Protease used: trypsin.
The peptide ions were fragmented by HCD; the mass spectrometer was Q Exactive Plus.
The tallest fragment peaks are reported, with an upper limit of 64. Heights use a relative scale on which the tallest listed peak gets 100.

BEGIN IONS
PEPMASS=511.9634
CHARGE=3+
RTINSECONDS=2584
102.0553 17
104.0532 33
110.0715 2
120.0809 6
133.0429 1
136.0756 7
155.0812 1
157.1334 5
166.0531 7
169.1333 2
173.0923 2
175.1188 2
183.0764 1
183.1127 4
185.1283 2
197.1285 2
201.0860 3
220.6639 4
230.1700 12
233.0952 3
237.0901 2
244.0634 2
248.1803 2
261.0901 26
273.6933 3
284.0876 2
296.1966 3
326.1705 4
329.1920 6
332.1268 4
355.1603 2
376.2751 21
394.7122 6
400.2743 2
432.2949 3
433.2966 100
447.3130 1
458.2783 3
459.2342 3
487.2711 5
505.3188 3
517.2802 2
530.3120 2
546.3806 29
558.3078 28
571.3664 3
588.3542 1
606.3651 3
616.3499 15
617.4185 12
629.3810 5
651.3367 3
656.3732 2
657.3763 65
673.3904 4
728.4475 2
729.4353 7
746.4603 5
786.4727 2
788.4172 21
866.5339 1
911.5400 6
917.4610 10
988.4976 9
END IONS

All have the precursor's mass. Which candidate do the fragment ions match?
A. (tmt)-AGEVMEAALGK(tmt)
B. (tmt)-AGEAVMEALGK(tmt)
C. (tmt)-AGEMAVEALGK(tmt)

Answer: B
b and y ions with a match: 8 for A, 12 for B and 10 for C.

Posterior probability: 99%
Ion assignments: 376.2751 y_1 +K(tmt) | 433.2966 y_2 +G | 546.3806 y_3 +L | 273.6933 y_3^2 | 617.4185 y_4 +A | 746.4603 y_5 +E | 487.2711 b_3 +(tmt)-AGE | 558.3078 b_4 +A | 657.3763 b_5 +V | 788.4172 b_6 +M | 917.4610 b_7 +E | 988.4976 b_8 +A | 728.4475 y_5-18 | 729.4353 y_5-17 | 530.3120 a_4 | 629.3810 a_5 | 157.1334 AL-28 internal | 173.0923 EA-28 internal | 183.0764 EA-18 internal | 185.1283 AL internal | 201.0860 EA internal | 233.0952 ME-28 internal | 261.0901 ME internal | 332.1268 MEA internal | 102.0553 Imm-E | 104.0532 Imm-M | 230.1700 cleaved tag